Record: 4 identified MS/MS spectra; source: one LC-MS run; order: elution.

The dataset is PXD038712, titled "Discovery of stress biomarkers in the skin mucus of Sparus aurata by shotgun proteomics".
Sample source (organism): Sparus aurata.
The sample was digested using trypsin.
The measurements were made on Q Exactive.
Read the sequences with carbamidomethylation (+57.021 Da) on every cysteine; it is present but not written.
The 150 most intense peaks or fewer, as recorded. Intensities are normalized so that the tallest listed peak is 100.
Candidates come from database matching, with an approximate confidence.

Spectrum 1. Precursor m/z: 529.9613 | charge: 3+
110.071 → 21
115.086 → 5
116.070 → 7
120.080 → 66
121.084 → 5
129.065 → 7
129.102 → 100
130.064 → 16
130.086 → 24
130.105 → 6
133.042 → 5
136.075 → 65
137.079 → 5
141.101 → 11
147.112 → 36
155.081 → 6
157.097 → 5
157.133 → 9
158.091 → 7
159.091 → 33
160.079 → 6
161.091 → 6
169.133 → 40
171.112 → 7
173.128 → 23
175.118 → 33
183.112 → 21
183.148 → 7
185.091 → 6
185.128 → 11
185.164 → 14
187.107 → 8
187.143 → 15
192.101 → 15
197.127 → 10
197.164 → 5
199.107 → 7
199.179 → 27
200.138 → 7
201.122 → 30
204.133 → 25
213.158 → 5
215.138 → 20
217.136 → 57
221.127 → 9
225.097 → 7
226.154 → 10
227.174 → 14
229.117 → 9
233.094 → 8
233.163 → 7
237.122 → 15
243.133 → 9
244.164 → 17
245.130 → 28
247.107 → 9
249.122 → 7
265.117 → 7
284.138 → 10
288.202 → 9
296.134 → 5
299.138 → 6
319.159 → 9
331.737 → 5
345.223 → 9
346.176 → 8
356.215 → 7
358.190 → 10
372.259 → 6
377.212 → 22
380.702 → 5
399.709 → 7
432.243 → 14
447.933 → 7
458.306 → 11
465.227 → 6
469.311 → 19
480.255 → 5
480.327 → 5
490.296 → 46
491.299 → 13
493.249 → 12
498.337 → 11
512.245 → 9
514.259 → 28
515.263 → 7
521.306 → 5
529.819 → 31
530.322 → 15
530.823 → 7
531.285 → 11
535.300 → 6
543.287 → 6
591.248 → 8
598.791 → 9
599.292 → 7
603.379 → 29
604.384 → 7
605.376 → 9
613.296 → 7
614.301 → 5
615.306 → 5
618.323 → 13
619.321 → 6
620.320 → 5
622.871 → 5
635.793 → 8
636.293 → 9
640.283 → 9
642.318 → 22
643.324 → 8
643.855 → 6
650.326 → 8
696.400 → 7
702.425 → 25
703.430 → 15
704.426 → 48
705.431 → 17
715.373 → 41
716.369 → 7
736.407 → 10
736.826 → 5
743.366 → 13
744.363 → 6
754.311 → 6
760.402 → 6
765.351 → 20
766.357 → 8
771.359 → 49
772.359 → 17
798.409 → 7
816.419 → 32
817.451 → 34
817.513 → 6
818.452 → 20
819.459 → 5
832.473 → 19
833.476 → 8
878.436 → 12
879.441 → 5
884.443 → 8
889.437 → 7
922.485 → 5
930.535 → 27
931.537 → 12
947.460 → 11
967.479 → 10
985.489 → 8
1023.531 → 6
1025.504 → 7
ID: RELDQELTILTTR (firm, 99%)
Elemental formula: C67H118N20O24; Explained intensity: 20%; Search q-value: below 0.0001; Protein: Periplakin (PPL, A0A671V0I1); Observed mass: 1586.862 Da
What each peak is: [(175.12, "y1"), (377.21, "y3"), (490.30, "y4"), (603.38, "y5"), (704.43, "y6"), (817.51, "y7"), (514.26, "b4"), (642.32, "b5"), (771.36, "b6"), (884.44, "b7"), (985.49, "b8"), (493.25, "b8++"), (158.09, "y1-NH3"), (249.12, "b4-NH3++"), (967.48, "b8-H2O"), (743.37, "a6"), (491.30, "y4 13C"), (515.26, "b4 13C"), (604.38, "y5 13C"), (643.32, "b5 13C"), (705.43, "y6 13C"), (744.36, "a6 13C"), (772.36, "b6 13C")]
Likely co-fragmented peptide: KLDGFPLLR/2 at m/z 529.82, with y2 288.20, y4 498.34, y6 702.43, y7 817.45, y8 930.54

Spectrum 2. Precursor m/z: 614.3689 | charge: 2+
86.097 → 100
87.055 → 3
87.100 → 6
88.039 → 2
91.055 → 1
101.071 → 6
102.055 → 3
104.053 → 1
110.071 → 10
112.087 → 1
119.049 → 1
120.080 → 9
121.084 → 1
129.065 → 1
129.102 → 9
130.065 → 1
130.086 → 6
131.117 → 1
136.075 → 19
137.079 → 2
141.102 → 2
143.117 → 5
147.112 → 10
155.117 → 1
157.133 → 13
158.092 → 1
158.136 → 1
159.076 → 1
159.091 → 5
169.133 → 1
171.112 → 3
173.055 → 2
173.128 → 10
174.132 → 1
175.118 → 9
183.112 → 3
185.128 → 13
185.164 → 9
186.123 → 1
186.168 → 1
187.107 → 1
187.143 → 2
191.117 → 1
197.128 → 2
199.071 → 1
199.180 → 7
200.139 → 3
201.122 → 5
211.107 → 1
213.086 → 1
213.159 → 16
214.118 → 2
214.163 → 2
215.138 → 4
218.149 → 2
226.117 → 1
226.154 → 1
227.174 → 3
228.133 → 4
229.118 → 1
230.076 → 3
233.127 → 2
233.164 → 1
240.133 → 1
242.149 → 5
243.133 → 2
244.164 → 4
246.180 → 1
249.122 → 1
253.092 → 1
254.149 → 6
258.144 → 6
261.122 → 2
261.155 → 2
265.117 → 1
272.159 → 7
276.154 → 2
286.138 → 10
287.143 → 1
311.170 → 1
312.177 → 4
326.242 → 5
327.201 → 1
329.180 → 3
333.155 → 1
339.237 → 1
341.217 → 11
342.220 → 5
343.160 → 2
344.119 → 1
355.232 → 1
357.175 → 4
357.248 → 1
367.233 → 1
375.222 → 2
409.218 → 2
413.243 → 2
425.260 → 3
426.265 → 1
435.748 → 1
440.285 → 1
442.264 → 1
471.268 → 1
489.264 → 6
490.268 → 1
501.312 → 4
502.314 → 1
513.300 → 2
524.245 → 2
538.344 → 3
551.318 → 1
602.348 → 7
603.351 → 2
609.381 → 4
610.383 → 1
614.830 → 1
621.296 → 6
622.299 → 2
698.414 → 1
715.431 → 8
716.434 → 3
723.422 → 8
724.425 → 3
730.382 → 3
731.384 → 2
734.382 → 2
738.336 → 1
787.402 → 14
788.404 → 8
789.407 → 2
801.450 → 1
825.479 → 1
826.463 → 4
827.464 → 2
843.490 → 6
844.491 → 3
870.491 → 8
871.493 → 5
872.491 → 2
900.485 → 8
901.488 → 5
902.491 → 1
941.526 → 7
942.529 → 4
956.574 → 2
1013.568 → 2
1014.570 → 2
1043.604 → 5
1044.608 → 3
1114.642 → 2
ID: LASLQILNVEK (firm, 99%)
Elemental formula: C55H98N14O17; Explained intensity: 53%; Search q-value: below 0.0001; Protein: Leucine rich repeat and sterile alpha motif containing 1 (LRSAM1, A0A671V291); Observed mass: 1226.723 Da
What each peak is: [(147.11, "y1"), (276.15, "y2"), (375.22, "y3"), (489.26, "y4"), (602.35, "y5"), (715.43, "y6"), (843.49, "y7"), (956.57, "y8"), (1043.60, "y9"), (1114.64, "y10"), (185.13, "b2"), (272.16, "b3"), (513.30, "b5"), (129.10, "y1-H2O"), (130.09, "y1-NH3"), (258.14, "y2-H2O"), (825.48, "y7-H2O"), (826.46, "y7-NH3"), (413.24, "y7-H2O++"), (254.15, "b3-H2O"), (367.23, "b4-H2O"), (157.13, "a2"), (244.16, "a3"), (159.08, "internal AS"), (173.13, "internal SL-CO"), (183.11, "internal SL-H2O"), (186.12, "internal NV-CO"), (199.18, "internal IL-CO"), (200.14, "internal LN-CO"), (201.12, "internal SL"), (211.11, "internal VE-H2O"), (214.12, "internal NV"), (227.17, "internal IL"), (228.13, "internal LN"), (229.12, "internal VE"), (242.15, "internal LQ"), (311.17, "internal SLQ-H2O"), (327.20, "internal LNV"), (329.18, "internal SLQ"), (341.22, "internal ILN"), (343.16, "internal NVE"), (355.23, "internal LQI"), (440.29, "internal ILNV"), (442.26, "internal SLQI"), (86.10, "Imm-L/I"), (87.06, "Imm-N"), (101.07, "Imm-Q"), (102.06, "Imm-E"), (87.10, "Imm-L/I 13C"), (158.14, "a2 13C"), (174.13, "internal SL-CO 13C"), (342.22, "internal ILN 13C"), (490.27, "y4 13C"), (603.35, "y5 13C"), (716.43, "y6 13C"), (827.46, "y7-NH3 13C"), (844.49, "y7 13C"), (1044.61, "y9 13C")]

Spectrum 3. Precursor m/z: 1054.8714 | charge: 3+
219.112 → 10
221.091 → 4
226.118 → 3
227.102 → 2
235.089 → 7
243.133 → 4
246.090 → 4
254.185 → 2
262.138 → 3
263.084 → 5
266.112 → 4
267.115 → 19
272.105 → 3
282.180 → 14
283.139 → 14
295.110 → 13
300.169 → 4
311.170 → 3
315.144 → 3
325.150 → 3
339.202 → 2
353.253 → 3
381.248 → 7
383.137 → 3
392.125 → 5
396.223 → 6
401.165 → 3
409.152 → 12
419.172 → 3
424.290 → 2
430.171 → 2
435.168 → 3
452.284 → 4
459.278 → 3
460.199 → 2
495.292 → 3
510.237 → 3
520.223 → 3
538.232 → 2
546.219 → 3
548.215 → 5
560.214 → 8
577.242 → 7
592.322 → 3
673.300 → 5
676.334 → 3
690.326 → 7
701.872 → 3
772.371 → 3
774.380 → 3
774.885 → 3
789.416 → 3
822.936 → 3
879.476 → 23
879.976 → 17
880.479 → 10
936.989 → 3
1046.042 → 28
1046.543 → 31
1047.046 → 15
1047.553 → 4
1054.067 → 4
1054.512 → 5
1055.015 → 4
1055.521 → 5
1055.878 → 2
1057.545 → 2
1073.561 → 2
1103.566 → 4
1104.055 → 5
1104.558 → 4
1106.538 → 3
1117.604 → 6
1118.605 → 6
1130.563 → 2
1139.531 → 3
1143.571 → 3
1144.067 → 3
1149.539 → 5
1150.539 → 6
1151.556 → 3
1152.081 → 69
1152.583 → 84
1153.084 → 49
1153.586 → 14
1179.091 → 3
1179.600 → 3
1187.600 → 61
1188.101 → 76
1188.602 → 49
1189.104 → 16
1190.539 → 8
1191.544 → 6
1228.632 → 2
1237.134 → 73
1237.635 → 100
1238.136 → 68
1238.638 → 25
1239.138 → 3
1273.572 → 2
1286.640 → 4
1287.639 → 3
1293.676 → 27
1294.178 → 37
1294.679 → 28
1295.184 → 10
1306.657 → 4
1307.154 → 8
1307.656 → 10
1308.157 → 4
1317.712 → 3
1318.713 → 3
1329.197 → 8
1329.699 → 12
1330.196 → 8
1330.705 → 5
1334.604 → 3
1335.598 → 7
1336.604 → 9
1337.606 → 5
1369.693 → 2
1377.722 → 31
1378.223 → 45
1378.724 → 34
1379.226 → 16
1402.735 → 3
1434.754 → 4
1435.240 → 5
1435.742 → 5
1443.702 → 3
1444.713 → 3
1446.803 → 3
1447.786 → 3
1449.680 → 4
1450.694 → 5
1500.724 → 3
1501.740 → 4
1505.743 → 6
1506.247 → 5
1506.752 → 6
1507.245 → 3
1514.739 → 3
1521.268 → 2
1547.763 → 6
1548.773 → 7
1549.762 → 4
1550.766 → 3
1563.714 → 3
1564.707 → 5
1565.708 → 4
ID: YMNPAIVAPDAFDIIEVSAGGQLTTEQRR (firm, 99%)
Elemental formula: C138H220N38O45S; Explained intensity: 79%; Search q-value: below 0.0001; Protein: IQ motif containing GTPase activating protein 1 (IQGAP1, A0A671W2W0); Observed mass: 3161.592 Da
What each peak is: [(459.28, "y3"), (1402.74, "y13"), (701.87, "y13++"), (822.94, "y15++"), (879.48, "y16++"), (936.99, "y17++"), (1046.04, "y19++"), (1152.08, "y21++"), (1187.60, "y22++"), (1237.13, "y23++"), (1293.68, "y24++"), (1329.20, "y25++"), (1377.72, "y26++"), (1434.75, "y27++"), (295.11, "b2"), (409.15, "b3"), (577.24, "b5"), (690.33, "b6"), (1286.64, "y12-NH3"), (1514.74, "y14-NH3"), (1143.57, "y21-NH3++"), (392.13, "b3-NH3"), (560.21, "b5-NH3"), (673.30, "b6-NH3"), (772.37, "b7-NH3"), (1500.72, "b14-H2O"), (267.12, "a2"), (219.11, "internal AF"), (243.13, "internal IE"), (246.09, "internal MN"), (282.18, "internal PAI"), (283.14, "internal NPA"), (381.25, "internal PAIV"), (396.22, "internal NPAI"), (452.28, "internal PAIVA"), (460.20, "internal TTEQ"), (546.22, "internal PDAFD"), (879.98, "y16++ 13C"), (880.48, "y16++ 13C2"), (1046.54, "y19++ 13C"), (1047.05, "y19++ 13C2"), (1047.55, "y19++ 13C3"), (1144.07, "y21-NH3++ 13C"), (1152.58, "y21++ 13C"), (1153.08, "y21++ 13C2"), (1153.59, "y21++ 13C3"), (1188.10, "y22++ 13C"), (1188.60, "y22++ 13C2"), (1189.10, "y22++ 13C3"), (1237.64, "y23++ 13C"), (1238.14, "y23++ 13C2"), (1238.64, "y23++ 13C3"), (1287.64, "y12-NH3 13C"), (1294.18, "y24++ 13C"), (1294.68, "y24++ 13C2"), (1295.18, "y24++ 13C3"), (1329.70, "y25++ 13C"), (1330.20, "y25++ 13C2"), (1330.71, "y25++ 13C3"), (1378.22, "y26++ 13C"), (1378.72, "y26++ 13C2"), (1379.23, "y26++ 13C3"), (1501.74, "b14-H2O 13C")]

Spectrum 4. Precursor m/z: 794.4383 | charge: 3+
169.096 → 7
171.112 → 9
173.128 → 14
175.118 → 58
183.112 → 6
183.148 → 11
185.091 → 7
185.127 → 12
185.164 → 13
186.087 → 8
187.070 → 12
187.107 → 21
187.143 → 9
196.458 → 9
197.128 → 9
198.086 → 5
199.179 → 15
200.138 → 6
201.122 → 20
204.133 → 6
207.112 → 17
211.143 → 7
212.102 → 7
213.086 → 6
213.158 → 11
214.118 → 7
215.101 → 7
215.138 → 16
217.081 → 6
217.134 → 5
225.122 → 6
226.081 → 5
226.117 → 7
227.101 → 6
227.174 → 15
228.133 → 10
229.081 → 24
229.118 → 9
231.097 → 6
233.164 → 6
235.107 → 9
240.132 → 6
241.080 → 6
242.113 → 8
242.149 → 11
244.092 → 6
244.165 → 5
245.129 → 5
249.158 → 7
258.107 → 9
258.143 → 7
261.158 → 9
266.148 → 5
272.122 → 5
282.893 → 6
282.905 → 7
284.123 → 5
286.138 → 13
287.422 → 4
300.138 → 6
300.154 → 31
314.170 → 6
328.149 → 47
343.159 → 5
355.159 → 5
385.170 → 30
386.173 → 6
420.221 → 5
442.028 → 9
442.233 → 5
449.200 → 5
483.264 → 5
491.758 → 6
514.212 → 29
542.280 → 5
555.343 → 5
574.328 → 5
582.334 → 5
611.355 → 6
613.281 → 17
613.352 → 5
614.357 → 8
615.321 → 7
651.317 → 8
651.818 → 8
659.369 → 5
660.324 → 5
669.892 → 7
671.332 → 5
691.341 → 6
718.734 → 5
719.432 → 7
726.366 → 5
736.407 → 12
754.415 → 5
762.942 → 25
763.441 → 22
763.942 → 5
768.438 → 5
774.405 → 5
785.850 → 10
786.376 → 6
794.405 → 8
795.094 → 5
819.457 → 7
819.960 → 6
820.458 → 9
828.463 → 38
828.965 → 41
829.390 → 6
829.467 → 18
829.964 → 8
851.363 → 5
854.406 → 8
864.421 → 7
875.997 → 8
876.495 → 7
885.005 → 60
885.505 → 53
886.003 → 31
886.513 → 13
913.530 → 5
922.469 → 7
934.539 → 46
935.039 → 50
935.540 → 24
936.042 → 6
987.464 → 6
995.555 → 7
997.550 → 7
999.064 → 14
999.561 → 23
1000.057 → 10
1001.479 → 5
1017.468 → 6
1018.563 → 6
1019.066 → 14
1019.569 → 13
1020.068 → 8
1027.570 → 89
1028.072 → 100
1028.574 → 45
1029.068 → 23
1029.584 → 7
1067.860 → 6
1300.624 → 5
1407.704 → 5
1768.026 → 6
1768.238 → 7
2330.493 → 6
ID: [+42.0106]-ADVGEVLMSVLSTIRVPKPGDR (good, 90%)
Elemental formula: C103H177N29O33S; Explained intensity: 67%; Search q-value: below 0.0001; Protein: Ubiquitin carboxyl-terminal hydrolase (USP5, A0A671YHY2); Observed mass: 2380.293 Da
What each peak is: [(175.12, "y1"), (768.44, "y7"), (613.35, "y11++"), (669.89, "y12++"), (719.43, "y13++"), (762.94, "y14++"), (828.46, "y15++"), (885.01, "y16++"), (934.54, "y17++"), (999.06, "y18++"), (1027.57, "y19++"), (229.08, "b2"), (328.15, "b3"), (385.17, "b4"), (514.21, "b5"), (613.28, "b6"), (726.37, "b7"), (819.46, "y15-H2O++"), (876.00, "y16-H2O++"), (1018.56, "y19-H2O++"), (1019.07, "y19-NH3++"), (300.15, "a3"), (169.10, "internal SV-H2O"), (173.13, "internal LS-CO"), (183.11, "internal LS-H2O"), (185.16, "internal VL-CO"), (187.07, "internal GE"), (187.11, "internal SV"), (187.14, "internal TI-CO"), (197.13, "internal VP"), (201.12, "internal LS"), (213.16, "internal VL"), (215.10, "internal DV"), (215.14, "internal TI"), (217.13, "internal LM-CO"), (229.12, "internal EV"), (245.13, "internal LM"), (272.12, "internal DVG"), (286.14, "internal VGE"), (386.17, "b4 13C"), (763.44, "y14++ 13C"), (763.94, "y14++ 13C2"), (819.96, "y15-H2O++ 13C"), (820.46, "y15-H2O++ 13C2"), (828.97, "y15++ 13C"), (829.47, "y15++ 13C2"), (829.96, "y15++ 13C3"), (876.50, "y16-H2O++ 13C"), (885.51, "y16++ 13C"), (886.00, "y16++ 13C2"), (935.04, "y17++ 13C"), (935.54, "y17++ 13C2"), (936.04, "y17++ 13C3"), (999.56, "y18++ 13C"), (1000.06, "y18++ 13C2"), (1019.57, "y19-NH3++ 13C"), (1020.07, "y19-NH3++ 13C2"), (1028.07, "y19++ 13C"), (1028.57, "y19++ 13C2"), (1029.07, "y19++ 13C3")]